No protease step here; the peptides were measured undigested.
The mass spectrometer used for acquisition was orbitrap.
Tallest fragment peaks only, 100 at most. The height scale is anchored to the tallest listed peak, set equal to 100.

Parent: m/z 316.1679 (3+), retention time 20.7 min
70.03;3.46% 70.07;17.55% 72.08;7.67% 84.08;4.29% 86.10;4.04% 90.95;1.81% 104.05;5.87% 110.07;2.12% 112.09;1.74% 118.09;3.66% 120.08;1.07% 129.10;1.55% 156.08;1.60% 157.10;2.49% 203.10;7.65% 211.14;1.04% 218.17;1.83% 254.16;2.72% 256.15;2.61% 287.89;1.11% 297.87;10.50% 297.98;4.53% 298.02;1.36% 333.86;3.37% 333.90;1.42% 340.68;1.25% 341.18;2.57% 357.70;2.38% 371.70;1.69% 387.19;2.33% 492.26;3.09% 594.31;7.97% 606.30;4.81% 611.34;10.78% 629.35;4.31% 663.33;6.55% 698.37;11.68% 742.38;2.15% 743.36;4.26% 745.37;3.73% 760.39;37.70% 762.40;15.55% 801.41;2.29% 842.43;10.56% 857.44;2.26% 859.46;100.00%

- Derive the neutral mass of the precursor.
  It comes to 945.482 Da, via (m/z − 1.00728) × 3.

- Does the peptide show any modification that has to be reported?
  Negative.

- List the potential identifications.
  1) SPRNSRMV [0.99]

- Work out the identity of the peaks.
  118.09 is y1 +V; 492.26 is y4 +SRM; 606.30 is y5 +N; 762.40 is y6 +R; 859.46 is y7 +P; 698.37 is b6; 745.37 is y6-NH3; 842.43 is y7-NH3; 340.68 is b6-H2O 2+; 341.18 is b6-NH3 2+; 157.10 is a2; 611.34 is internal PRNSR; 742.38 is internal PRNSRM; 70.07 is P immonium; 72.08 is V immonium; 104.05 is M immonium; 112.09 is R-NH3 immonium

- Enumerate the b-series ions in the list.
  b6.

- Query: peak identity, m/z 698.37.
  m/z 698.37 corresponds to b6, i.e. the first 6 residues (SPRNSR), charge 1+.